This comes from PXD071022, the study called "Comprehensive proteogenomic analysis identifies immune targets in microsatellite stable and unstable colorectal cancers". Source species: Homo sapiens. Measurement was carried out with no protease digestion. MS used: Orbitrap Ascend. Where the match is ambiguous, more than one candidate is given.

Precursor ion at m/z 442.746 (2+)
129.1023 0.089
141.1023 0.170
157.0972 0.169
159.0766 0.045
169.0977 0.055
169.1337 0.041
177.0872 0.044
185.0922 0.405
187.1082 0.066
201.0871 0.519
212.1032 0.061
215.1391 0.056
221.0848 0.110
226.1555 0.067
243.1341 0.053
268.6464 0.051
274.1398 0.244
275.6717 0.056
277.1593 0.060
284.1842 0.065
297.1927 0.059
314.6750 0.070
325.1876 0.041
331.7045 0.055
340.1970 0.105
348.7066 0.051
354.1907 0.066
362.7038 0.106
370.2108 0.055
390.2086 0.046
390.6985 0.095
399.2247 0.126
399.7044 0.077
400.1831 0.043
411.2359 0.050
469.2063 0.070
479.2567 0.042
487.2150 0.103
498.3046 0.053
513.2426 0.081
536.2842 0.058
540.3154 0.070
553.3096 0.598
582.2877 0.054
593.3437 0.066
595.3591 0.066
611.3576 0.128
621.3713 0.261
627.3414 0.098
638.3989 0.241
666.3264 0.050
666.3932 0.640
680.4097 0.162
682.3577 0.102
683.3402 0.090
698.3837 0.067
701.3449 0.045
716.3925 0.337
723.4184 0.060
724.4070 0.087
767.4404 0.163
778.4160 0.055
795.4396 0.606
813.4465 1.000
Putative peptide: APKAGQLEA
Conf.: 99%
Mods: none | Formula: C38H65N11O13 | Theoretical neutral mass: 883.4763 Da | Bonds covered: 6 of 8 | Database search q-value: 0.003 | Source protein: SWI/SNF-related matrix-associated actin-dependent regulator of chromatin subfamily A member 4 (SMARCA4, P51532) | Location: 633-641 | Taxon: Homo sapiens
Ion assignments:
129.1023 0.089 (?)
141.1023 0.170 (a2+)
157.0972 0.169 (?)
159.0766 0.045 (?)
169.0977 0.055 (b2+)
169.1337 0.041 (?)
177.0872 0.044 (?)
185.0922 0.405 (?)
187.1082 0.066 (?)
201.0871 0.519 (y2-H2O+)
212.1032 0.061 (?)
215.1391 0.056 (internal LE-CO)
221.0848 0.110 (?)
226.1555 0.067 (internal PK)
243.1341 0.053 (internal LE)
268.6464 0.051 (b6-NH3++)
274.1398 0.244 (?)
275.6717 0.056 (?)
277.1593 0.060 (b6++)
284.1842 0.065 (?)
297.1927 0.059 (b3+)
314.6750 0.070 (?)
325.1876 0.041 (b7-NH3++)
331.7045 0.055 (?)
340.1970 0.105 (?)
348.7066 0.051 (?)
354.1907 0.066 (?)
362.7038 0.106 (?)
370.2108 0.055 (internal AGQL)
390.2086 0.046 (?)
390.6985 0.095 (?)
399.2247 0.126 (?)
399.7044 0.077 (?)
400.1831 0.043 (?)
411.2359 0.050 (?)
469.2063 0.070 (?)
479.2567 0.042 (?)
487.2150 0.103 (?)
498.3046 0.053 (?)
513.2426 0.081 (?)
536.2842 0.058 (b6-NH3+)
540.3154 0.070 (?)
553.3096 0.598 (b6+)
582.2877 0.054 (?)
593.3437 0.066 (?)
595.3591 0.066 (internal PKAGQL)
611.3576 0.128 (?)
621.3713 0.261 (?)
627.3414 0.098 (?)
638.3989 0.241 (a7+)
666.3264 0.050 (?)
666.3932 0.640 (b7+)
680.4097 0.162 (?)
682.3577 0.102 (?)
683.3402 0.090 (?)
698.3837 0.067 (y7-H2O+)
701.3449 0.045 (?)
716.3925 0.337 (y7+)
723.4184 0.060 (?)
724.4070 0.087 (?)
767.4404 0.163 (a8+)
778.4160 0.055 (b8-NH3+)
795.4396 0.606 (b8+)
813.4465 1.000 (y8+)